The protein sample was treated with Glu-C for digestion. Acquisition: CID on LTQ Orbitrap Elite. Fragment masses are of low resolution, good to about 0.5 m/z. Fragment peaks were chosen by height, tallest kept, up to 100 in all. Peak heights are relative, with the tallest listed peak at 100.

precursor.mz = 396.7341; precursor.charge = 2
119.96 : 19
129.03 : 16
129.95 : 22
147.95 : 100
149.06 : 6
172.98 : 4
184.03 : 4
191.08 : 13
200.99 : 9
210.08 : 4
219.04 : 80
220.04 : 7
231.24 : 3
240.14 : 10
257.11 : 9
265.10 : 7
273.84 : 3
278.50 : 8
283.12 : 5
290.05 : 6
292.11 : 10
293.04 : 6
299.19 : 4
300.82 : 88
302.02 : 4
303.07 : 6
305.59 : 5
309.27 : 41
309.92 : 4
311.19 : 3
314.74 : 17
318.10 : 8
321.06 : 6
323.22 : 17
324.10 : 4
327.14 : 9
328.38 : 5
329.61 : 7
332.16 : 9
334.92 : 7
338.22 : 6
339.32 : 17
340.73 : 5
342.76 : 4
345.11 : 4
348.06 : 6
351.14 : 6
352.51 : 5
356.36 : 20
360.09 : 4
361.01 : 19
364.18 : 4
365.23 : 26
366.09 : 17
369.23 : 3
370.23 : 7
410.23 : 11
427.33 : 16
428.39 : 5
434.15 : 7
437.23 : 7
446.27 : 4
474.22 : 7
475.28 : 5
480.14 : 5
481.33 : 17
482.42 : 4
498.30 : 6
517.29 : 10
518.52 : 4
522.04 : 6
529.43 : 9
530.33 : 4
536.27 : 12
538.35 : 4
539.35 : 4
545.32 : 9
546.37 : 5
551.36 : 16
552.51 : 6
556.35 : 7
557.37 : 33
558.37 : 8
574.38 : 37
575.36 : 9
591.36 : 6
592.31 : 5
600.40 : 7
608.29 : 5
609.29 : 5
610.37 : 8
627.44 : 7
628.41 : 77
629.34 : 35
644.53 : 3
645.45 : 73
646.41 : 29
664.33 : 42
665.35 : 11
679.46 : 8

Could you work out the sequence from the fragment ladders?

The precursor has m/z 396.7341 and charge 2+, which gives a neutral mass of 791.454 Da.

Reading from the C-terminal end, the y series starts at water plus a proton (19.018):
y1 147.95: +128.93 = E
y2 219.04: +71.09 = A
y4 437.23: +218.19 = maybe A + F, or A + M(+15.99), or M + S; order not shown
y5 536.27: +99.04 = V
y6 664.33: +128.06 = K/Q
Delta (MH+ - last y): 128.13 = K/Q

b ions in order from the N-terminus, measured from a proton (1.007):
b2 257.11: +256.10 = tentatively K/Q + K/Q
b3 356.36: +99.25 = V
b4 427.33: +70.97 = A
b5 574.38: +147.05 = F
b6 645.45: +71.07 = A
From the last b ion up to MH+ less water: 129.00 = E

KKVAFAE matches; calculated mass 791.454 Da. Caveat: nothing in these steps tells K from Q.

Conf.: confident
Fragment assignments:
mz,ion
119.96,imm(F)
129.95,y1-H2O
147.95,y1
200.99,y2-H2O
219.04,y2
240.14,b2-NH3
257.11,b2
338.22,b3-H2O
339.32,b3-NH3
356.36,b3
410.23,b4-NH3
427.33,b4
428.39,b4 M+1
437.23,y4
536.27,y5
556.35,b5-H2O
574.38,b5
575.36,b5 M+1
627.44,b6-H2O
645.45,b6
646.41,b6 M+1
664.33,y6
665.35,y6 M+1